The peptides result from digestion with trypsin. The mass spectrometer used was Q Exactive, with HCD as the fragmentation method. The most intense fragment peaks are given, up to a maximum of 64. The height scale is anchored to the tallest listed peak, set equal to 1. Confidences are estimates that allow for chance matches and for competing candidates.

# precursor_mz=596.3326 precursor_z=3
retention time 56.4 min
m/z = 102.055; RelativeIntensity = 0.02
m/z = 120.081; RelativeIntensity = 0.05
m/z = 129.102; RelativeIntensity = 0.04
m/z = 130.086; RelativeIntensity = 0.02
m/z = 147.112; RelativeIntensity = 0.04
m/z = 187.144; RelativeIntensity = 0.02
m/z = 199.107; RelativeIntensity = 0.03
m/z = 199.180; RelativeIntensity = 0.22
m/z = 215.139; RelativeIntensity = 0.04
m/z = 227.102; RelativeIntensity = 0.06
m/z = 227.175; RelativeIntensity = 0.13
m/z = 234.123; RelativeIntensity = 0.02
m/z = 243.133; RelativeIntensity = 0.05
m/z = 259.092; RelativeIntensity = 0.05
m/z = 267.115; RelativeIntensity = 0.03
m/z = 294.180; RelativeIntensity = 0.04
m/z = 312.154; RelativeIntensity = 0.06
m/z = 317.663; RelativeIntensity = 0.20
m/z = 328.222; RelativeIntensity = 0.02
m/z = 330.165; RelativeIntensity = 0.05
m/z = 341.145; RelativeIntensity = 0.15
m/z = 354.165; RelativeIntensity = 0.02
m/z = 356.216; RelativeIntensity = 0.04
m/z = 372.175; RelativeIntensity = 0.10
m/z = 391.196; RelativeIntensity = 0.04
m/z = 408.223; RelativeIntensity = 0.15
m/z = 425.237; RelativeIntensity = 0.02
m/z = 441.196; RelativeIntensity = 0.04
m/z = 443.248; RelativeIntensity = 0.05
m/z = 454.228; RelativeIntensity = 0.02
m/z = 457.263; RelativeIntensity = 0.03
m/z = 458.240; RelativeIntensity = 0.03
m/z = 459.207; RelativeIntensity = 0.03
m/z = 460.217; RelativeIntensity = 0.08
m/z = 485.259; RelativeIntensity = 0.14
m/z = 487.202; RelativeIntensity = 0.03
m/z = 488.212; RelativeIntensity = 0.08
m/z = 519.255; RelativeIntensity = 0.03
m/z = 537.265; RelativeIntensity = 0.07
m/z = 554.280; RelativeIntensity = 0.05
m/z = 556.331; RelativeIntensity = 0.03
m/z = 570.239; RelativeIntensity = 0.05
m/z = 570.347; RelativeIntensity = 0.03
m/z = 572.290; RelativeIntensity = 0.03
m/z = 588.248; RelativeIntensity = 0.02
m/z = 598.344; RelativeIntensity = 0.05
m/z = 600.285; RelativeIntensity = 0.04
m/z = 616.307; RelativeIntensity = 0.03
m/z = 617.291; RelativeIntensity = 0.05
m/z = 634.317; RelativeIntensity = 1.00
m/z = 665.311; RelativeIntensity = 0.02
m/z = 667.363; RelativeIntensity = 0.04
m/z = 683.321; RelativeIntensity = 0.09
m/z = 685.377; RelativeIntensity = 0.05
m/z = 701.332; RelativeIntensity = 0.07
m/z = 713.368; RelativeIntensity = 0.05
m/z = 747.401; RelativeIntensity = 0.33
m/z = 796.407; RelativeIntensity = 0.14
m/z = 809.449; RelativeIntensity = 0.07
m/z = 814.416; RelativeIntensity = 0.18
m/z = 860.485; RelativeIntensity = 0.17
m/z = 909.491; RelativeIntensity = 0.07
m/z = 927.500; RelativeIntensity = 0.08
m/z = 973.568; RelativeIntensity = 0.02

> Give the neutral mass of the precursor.
From (m/z − 1.00728) × 3 we get 1785.976 Da.

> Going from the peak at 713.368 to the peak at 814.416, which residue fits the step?
Between the peaks lies a gap of 101.048, matching threonine (T), for which the residue mass is 101.048.

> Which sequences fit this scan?
ILEEIDTLILPENFK
Match probability: 0.99
Not ruled out: none

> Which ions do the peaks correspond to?
147.112 y1; 294.180 y2; 408.223 y3; 537.265 y4; 634.317 y5; 317.663 y5²⁺; 747.401 y6; 860.485 y7; 973.568 y8; 227.175 b2; 356.216 b3; 485.259 b4; 598.344 b5; 713.368 b6; 814.416 b7; 927.500 b8; 129.102 y1-H2O; 130.086 y1-NH3; 391.196 y3-NH3; 519.255 y4-H2O; 616.307 y5-H2O; 617.291 y5-NH3; 796.407 b7-H2O; 909.491 b8-H2O; 199.180 a2; 328.222 a3; 457.263 a4; 570.347 a5; 685.377 a6; 187.144 internal TL-CO; 199.107 internal PE-CO; 215.139 internal TL; 227.102 internal PE; 243.133 internal LE; 259.092 internal EE; 312.154 internal IDT-H2O; 330.165 internal IDT; 341.145 internal PEN; 354.165 internal LEE-H2O; 372.175 internal LEE; 443.248 internal IDTL; 454.228 internal LPEN; 459.207 internal EIDT; 487.202 internal EEID; 488.212 internal PENF; 102.055 immonium E; 120.081 immonium F

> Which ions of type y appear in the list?
y1, y2, y3, y4, y5, y6, y7 and y8.

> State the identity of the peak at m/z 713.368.
Ion: b6. m/z: 713.368. Corresponds to the first 6 residues (ILEEID), charge 1+.

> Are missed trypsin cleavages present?
No, none.